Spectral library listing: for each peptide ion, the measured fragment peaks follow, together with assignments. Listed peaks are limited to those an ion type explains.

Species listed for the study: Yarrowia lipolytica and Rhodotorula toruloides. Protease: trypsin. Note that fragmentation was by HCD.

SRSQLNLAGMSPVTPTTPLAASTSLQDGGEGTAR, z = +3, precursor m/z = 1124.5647
m/z 175.118 intensidad 83 = y1
m/z 280.164 intensidad 90 = int. PVT-H2O
m/z 282.144 intensidad 231 = int. TPT-H2O
m/z 282.179 intensidad 159 = int. PLA
m/z 298.176 intensidad 187 = int. PVT
m/z 300.154 intensidad 119 = int. TPT
m/z 404.222 intensidad 196 = y4
m/z 573.287 intensidad 92 = b11^2+
m/z 590.291 intensidad 94 = y6
m/z 647.308 intensidad 419 = y7
m/z 713.357 intensidad 92 = b14-NH3^2+
m/z 721.863 intensidad 161 = b14^2+
m/z 762.334 intensidad 311 = y8
m/z 799.436 intensidad 97 = b7
m/z 815.902 intensidad 499 = y17^2+
m/z 853.446 intensidad 97 = b8-NH3
m/z 857.434 intensidad 124 = y18-H2O^2+
m/z 862.438 intensidad 170 = b17-H2O^2+
m/z 870.477 intensidad 321 = b8
m/z 871.454 intensidad 113 = b17^2+
m/z 890.394 intensidad 374 = y9
m/z 927.507 intensidad 97 = b9
m/z 965.477 intensidad 515 = y20^2+
m/z 1003.477 intensidad 412 = y10
m/z 1016.005 intensidad 175 = y21^2+
m/z 1058.527 intensidad 401 = b10
m/z 1090.512 intensidad 553 = y11
m/z 1127.562 intensidad 113 = b11-H2O
m/z 1145.571 intensidad 791 = b11
m/z 1191.556 intensidad 534 = y12
m/z 1278.588 intensidad 611 = y13
m/z 1341.690 intensidad 459 = b13
m/z 1349.626 intensidad 553 = y14
m/z 1414.734 intensidad 137 = a14
m/z 1420.657 intensidad 430 = y15
m/z 1442.742 intensidad 999 = b14
m/z 1630.800 intensidad 865 = y17
m/z 1741.876 intensidad 258 = b17
m/z 1929.957 intensidad 135 = y20
Match probability: 99%

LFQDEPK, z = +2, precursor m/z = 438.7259
m/z 120.080 intensidad 895 = imm. F
m/z 129.102 intensidad 158 = y1-H2O
m/z 130.086 intensidad 82 = y1-NH3
m/z 147.112 intensidad 104 = y1
m/z 226.155 intensidad 84 = y2-H2O
m/z 233.165 intensidad 999 = a2
m/z 244.092 intensidad 57 = int. QD
m/z 244.165 intensidad 586 = y2
m/z 261.160 intensidad 192 = b2
m/z 276.133 intensidad 39 = int. FQ
m/z 355.125 intensidad 52 = int. QDE-H2O
m/z 355.198 intensidad 153 = y3-H2O
m/z 373.135 intensidad 64 = int. QDE
m/z 373.207 intensidad 63 = y3
m/z 373.673 intensidad 44 = y6-NH3^2+
m/z 382.183 intensidad 77 = y6^2+
m/z 389.221 intensidad 41 = b3
m/z 429.717 intensidad 53 = p-H2O^2+
m/z 488.235 intensidad 258 = y4
m/z 520.201 intensidad 39 = int. FQDE
m/z 598.282 intensidad 261 = y5-H2O
m/z 599.268 intensidad 404 = y5-NH3
m/z 616.294 intensidad 917 = y5
m/z 763.362 intensidad 868 = y6
Match probability: 99%

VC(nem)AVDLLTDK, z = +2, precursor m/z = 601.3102
m/z 129.102 intensidad 58 = y1-H2O
m/z 147.112 intensidad 70 = y1
m/z 300.137 intensidad 377 = a2
m/z 328.132 intensidad 358 = b2
m/z 363.186 intensidad 76 = y3
m/z 399.169 intensidad 183 = b3
m/z 551.776 intensidad 67 = y9^2+
m/z 589.355 intensidad 132 = y5
m/z 704.380 intensidad 247 = y6
m/z 803.449 intensidad 353 = y7
m/z 874.486 intensidad 999 = y8
m/z 1102.544 intensidad 535 = y9
Match probability: 99%

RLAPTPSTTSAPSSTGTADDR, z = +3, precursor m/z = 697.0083
m/z 157.096 intensidad 25 = int. PS-CO
m/z 175.117 intensidad 77 = y1
m/z 185.091 intensidad 50 = int. PS
m/z 199.106 intensidad 27 = int. PT
m/z 290.145 intensidad 79 = y2
m/z 341.228 intensidad 28 = b3
m/z 403.728 intensidad 169 = b8-H2O^2+
m/z 454.252 intensidad 134 = b9-H2O^2+
m/z 497.771 intensidad 78 = b10-H2O^2+
m/z 503.724 intensidad 355 = y10^2+
m/z 521.318 intensidad 30 = b5-H2O
m/z 533.289 intensidad 100 = b11-H2O^2+
m/z 539.240 intensidad 56 = y11^2+
m/z 539.329 intensidad 185 = b5
m/z 634.278 intensidad 133 = y6
m/z 723.418 intensidad 65 = b7
m/z 735.327 intensidad 86 = y7
m/z 806.461 intensidad 44 = b8-H2O
m/z 822.354 intensidad 92 = y8
m/z 824.472 intensidad 68 = b8
m/z 907.491 intensidad 38 = b9-H2O
m/z 909.394 intensidad 101 = y9
m/z 925.505 intensidad 33 = b9
m/z 988.434 intensidad 66 = y10-H2O
m/z 994.535 intensidad 124 = b10-H2O
m/z 1006.443 intensidad 999 = y10
m/z 1012.549 intensidad 88 = b10
m/z 1055.576 intensidad 94 = a11
m/z 1065.556 intensidad 38 = b11-H2O
m/z 1077.481 intensidad 80 = y11
m/z 1083.578 intensidad 363 = b11
m/z 1164.510 intensidad 59 = y12
Match probability: 99%

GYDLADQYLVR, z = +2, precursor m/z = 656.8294
m/z 136.075 intensidad 201 = imm. Y
m/z 175.119 intensidad 134 = y1
m/z 193.097 intensidad 453 = a2
m/z 201.123 intensidad 132 = int. DL-CO
m/z 221.091 intensidad 175 = b2
m/z 229.118 intensidad 58 = int. DL
m/z 244.093 intensidad 22 = int. DQ
m/z 274.187 intensidad 114 = y2
m/z 279.097 intensidad 39 = int. YD
m/z 300.157 intensidad 25 = int. DLA
m/z 336.119 intensidad 561 = b3
m/z 387.271 intensidad 83 = y3
m/z 407.157 intensidad 61 = int. DQY
m/z 421.207 intensidad 58 = a4
m/z 449.202 intensidad 39 = b4
m/z 492.246 intensidad 58 = a5
m/z 520.241 intensidad 45 = b5
m/z 550.335 intensidad 121 = y4
m/z 647.825 intensidad 91 = p-H2O^2+
m/z 661.370 intensidad 34 = y5-NH3
m/z 678.393 intensidad 245 = y5
m/z 793.419 intensidad 688 = y6
m/z 864.456 intensidad 999 = y7
m/z 977.539 intensidad 327 = y8
m/z 1092.566 intensidad 436 = y9
Match probability: 99%